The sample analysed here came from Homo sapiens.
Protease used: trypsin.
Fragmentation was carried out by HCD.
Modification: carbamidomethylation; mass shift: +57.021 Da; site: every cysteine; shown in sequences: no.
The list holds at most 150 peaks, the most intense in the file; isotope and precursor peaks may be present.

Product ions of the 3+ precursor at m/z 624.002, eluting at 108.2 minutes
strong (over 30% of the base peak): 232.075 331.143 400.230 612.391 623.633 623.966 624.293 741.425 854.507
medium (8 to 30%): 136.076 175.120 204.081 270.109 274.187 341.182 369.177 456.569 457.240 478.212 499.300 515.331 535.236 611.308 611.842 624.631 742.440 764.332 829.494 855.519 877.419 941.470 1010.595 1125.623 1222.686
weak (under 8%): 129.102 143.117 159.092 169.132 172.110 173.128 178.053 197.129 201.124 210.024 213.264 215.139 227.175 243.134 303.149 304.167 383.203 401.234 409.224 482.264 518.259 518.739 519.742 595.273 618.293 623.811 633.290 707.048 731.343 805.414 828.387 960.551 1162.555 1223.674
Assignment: (carb)-GMVFGIPDGVLELVPQR, 0.99
PTMs: carbamylation on the N-terminus
Elemental formula: C84H136N22O24S
Backbone bonds with an ion: 13 of 16
Order not fixed by the main ion series: G1-M2, G9-V10, P15-Q16
Ion assignments: 169.132 [int. VP-CO], 175.120 [y1], 197.129 [int. VP], 204.081 [a2], 215.139 [int. LE-CO], 232.075 [b2], 243.134 [int. LE], 270.109 [int. PDG], 303.149 [a3], 304.167 [int. VFG], 331.143 [b3], 369.177 [int. PDGV], 383.203 [y3-NH3], 400.230 [y3], 401.234 [y3 13C], 478.212 [b4], 482.264 [y4-NH3], 499.300 [y4], 535.236 [b5], 611.308 [int. PDGVLE], 611.842 [y11^2], 612.391 [y5], 741.425 [y6], 854.507 [y7], 1010.595 [y9], 1125.623 [y10], 1222.686 [y11]